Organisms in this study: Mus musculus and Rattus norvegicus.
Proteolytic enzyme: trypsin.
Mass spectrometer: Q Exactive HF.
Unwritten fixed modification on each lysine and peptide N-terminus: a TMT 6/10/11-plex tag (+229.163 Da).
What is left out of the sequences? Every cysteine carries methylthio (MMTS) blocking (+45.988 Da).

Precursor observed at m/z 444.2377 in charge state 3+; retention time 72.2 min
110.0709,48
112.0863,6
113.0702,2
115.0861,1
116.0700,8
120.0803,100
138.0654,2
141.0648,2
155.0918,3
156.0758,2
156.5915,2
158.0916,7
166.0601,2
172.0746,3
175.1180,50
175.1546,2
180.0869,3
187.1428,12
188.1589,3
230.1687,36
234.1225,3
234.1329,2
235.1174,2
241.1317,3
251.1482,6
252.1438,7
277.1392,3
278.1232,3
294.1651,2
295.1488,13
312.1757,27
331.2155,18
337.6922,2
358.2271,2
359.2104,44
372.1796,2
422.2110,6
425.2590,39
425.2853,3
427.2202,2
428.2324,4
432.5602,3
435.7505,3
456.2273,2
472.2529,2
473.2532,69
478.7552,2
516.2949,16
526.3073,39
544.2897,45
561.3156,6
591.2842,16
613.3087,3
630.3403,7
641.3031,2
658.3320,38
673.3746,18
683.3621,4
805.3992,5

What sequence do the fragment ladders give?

Converting the precursor at m/z 444.2377 (3+) to neutral mass gives 1329.691 Da.

Beginning at water plus a proton (19.018), read the y ions from the C-terminus:
y1 175.1180: +156.1002 = R
y2 312.1757: +137.0577 = H
y3 425.2590: +113.0833 = L/I
y4 526.3073: +101.0483 = T
y5 673.3746: +147.0673 = F
Interval from the last y ion to the full peptide (MH+): 657.32 = an unread stretch

b ladder, starting at 1.007 for a proton, read from the N-terminus:
b1 359.2104: +358.2031 = E with the terminal +229.16
b2 473.2532: +114.0428 = N
b3 544.2897: +71.0365 = A
b4 658.3320: +114.0423 = N
b5 805.3992: +147.0672 = F

The matched sequence, ENANFTIHR, has a theoretical mass of 1329.699 Da. The steps do not tell L from I, so the letters chosen there are not shown by the ladders.

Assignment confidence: 99%
Ions assigned: 110.0709: immonium H; 112.0863: immonium R-NH3; 120.0803: immonium F; 156.5915: y2^2+; 158.0916: y1-NH3; 175.1180: y1; 230.1687: cleaved tag; 251.1482: int. IH; 294.1651: y2-H2O; 295.1488: y2-NH3; 312.1757: y2; 331.2155: a1; 359.2104: b1; 425.2590: y3; 456.2273: b2-NH3; 473.2532: b2; 516.2949: a3; 526.3073: y4; 544.2897: b3; 630.3403: a4; 641.3031: b4-NH3; 658.3320: b4; 673.3746: y5; 805.3992: b5